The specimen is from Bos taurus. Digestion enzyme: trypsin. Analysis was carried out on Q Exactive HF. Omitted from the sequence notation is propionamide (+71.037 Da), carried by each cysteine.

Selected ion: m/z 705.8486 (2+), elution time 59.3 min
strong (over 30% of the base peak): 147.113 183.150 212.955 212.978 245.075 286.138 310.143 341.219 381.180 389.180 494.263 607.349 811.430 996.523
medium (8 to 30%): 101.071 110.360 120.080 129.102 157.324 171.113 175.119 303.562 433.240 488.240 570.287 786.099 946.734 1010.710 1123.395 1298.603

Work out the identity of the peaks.
y1 = 147.113, y2 = 310.143, y3 = 381.180, y4 = 494.263, y5 = 607.349, y7 = 811.430, y9 = 996.523, b2 = 171.113, b3 = 286.138, y1-H2O = 129.102, internal DE = 245.075, imm(Q) = 101.071, imm(F) = 120.080

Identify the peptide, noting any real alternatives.
IGDEGQGFLIAM(+31.99)K - strong, 90%